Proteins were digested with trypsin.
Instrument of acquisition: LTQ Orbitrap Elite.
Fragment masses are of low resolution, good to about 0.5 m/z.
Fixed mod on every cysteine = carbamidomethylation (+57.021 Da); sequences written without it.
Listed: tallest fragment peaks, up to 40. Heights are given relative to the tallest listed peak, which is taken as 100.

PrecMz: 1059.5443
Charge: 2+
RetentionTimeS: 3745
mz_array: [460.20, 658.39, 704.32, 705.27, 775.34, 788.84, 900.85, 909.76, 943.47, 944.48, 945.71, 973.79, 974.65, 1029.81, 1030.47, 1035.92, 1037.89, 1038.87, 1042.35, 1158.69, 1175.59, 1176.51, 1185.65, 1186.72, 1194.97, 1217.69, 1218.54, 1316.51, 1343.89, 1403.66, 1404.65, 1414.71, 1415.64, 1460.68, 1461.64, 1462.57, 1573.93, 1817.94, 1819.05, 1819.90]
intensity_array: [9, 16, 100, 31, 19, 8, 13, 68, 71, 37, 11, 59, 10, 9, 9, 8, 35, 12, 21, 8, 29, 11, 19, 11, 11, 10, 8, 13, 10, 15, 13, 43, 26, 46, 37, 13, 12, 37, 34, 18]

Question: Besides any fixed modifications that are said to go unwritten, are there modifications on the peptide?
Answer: None to report.

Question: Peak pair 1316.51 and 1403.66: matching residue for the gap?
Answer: Observed 87.15, residue mass 87.03, matched to serine (S).

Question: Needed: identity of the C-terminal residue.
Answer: Arginine, R.

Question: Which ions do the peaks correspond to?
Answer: 704.32 is y6, 943.47 is y9, 909.76 is y17 2+, 973.79 is y18 2+, 1460.68 is y14, 1414.71 is b14, 1817.94 is y17, 1461.64 is y14 isotope, 944.48 is y9 isotope, 1819.05 is y17 isotope, 705.27 is y6 isotope, 1175.59 is b11, 1415.64 is b14 isotope, 775.34 is y7, 1185.65 is y11, 658.39 is b6, 1403.66 is y13, 1404.65 is y13 isotope, 1316.51 is y12, 1573.93 is y15, 1176.51 is b11 isotope, 1186.72 is y11 isotope, 460.20 is y4, 1030.47 is b10-NH3

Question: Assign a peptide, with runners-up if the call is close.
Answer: TAKPFLGSMNQPAAPFSPTR
Assignment confidence: 99%